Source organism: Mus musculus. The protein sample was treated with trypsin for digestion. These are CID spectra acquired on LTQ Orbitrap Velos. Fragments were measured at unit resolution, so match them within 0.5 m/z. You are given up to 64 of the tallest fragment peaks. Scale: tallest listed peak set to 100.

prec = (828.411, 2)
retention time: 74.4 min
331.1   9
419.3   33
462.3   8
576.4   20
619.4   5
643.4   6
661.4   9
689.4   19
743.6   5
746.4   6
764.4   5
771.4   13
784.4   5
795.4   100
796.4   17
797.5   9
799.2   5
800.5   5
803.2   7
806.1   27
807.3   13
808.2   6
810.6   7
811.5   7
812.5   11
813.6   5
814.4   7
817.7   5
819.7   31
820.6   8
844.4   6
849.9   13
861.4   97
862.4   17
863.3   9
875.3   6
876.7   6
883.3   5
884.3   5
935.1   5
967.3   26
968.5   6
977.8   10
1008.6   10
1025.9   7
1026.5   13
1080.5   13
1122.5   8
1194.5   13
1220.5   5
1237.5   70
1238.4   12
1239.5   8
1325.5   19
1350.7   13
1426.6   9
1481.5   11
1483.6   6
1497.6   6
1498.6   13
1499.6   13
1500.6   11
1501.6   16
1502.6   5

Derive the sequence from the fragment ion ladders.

Precursor at m/z 828.411 and 2+, hence neutral mass 1654.807 Da.

With water plus a proton (19.018) as the starting point, the y ladder from the C-terminus reads:
y 419.3: +400.3 = a gap (residues unknown)
y 795.4: +376.1 = a gap (residues unknown)
y 967.3: +171.9 = tentatively A + T, or D + G, order unknown
y 1080.5: +113.2 = L/I
y 1194.5: +114.0 = N
y 1325.5: +131.0 = M
Spacing between the final y ion and MH+: 330.3 = T with the terminal +229.16

b series from the N-terminal end, starting value H+ (1.007):
b1 331.1: +330.1 = T with the terminal +229.16
b2 462.3: +131.2 = M
b3 576.4: +114.1 = N
b4 689.4: +113.0 = L/I
b5 746.4: +57.0 = G
b6 861.4: +115.0 = D
b7 1008.6: +147.2 = F
b8 1122.5: +113.9 = N
b9 1237.5: +115.0 = D
b10 1350.7: +113.2 = L/I
b11 1481.5: +130.8 = M
Going from the last b ion to the whole peptide (MH+ minus water): 156.3 = R

Sequence matched: [TMT6plex]-TMNLGDFNDIMR (theoretical mass 1654.801 Da). The masses do not tell L from I, so that choice is not read from the ladders.

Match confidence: 99%
Assigned peaks:
| m/z | ion |
|---|---|
| 795.4 | y6 |
| 861.4 | b6 |
| 1237.5 | b9 |
| 419.3 | y3 |
| 819.7 | p-H2O++ |
| 967.3 | y8 |
| 576.4 | b3 |
| 1325.5 | y11 |
| 689.4 | b4 |
| 796.4 | y6 isotope |
| 862.4 | b6 isotope |
| 1080.5 | y9 |
| 1194.5 | y10 |
| 1350.7 | b10 |
| 1238.4 | b9 isotope |
| 1481.5 | b11 |
| 1008.6 | b7 |
| 331.1 | b1 |
| 661.4 | a4 |
| 462.3 | b2 |
| 1122.5 | b8 |
| 746.4 | b5 |
| 968.5 | y8 isotope |
| 844.4 | b6-NH3 |
| 1220.5 | b9-NH3 |